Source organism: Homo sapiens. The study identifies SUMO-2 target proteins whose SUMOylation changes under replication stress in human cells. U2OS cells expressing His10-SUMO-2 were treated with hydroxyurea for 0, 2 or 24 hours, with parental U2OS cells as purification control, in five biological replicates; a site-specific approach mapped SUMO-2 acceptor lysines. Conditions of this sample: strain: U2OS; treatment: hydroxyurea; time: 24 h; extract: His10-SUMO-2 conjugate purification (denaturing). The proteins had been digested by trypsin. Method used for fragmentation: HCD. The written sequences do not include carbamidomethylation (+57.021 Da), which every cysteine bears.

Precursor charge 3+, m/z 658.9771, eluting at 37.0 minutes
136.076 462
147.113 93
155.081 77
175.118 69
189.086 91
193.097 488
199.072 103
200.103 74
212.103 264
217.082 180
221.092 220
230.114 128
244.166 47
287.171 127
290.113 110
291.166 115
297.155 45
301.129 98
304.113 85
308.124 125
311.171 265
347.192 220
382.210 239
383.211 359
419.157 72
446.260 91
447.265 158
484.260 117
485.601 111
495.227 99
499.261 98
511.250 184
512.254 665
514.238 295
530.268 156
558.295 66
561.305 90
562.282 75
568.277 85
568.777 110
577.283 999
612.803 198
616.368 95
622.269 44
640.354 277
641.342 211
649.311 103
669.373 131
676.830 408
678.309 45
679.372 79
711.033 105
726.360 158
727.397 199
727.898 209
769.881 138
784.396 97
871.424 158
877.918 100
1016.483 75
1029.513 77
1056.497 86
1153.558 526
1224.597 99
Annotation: 147.113 = y1 +K; 291.166 = y3 +SG; 499.261 = y5 +AH; 669.373 = y7 +GL; 784.396 = y8 +D; 871.424 = y9 +S; 1056.497 = y11 +NA; 1153.558 = y12 +P; 577.283 = y12++; 1224.597 = y13 +A; 612.803 = y13++; 676.830 = y15++ +GA; 726.360 = y16++ +V; 769.881 = y17++ +S; 877.918 = y19++ +SE; 221.092 = b2 +GY; 308.124 = b3 +S; 568.277 = y12-H2O++; 290.113 = b3-H2O; 419.157 = b4-H2O; 193.097 = a2; 189.086 = int(SE-CO); 199.072 = int(SE-H2O); 200.103 = int(GAA); 212.103 = int(PN); 217.082 = int(SE); 297.155 = int(GAAP); 304.113 = int(SES); 136.076 = immonium Y; 568.777 = y12-H2O++ M+1
Best candidate: GYSESVGAAPNASDGLAHSGK (0.99)
Modifications: none
Formula: C82H127N25O32
Calculated mass: 1973.9079 Da
Cleavages seen: 14 of 20
Protein: Axin-1 (AXIN1, O15169)
Residues the ladder does not order: G1-Y2, G7-A8, N11-A12, G15-L16, A17-H18, S19-G20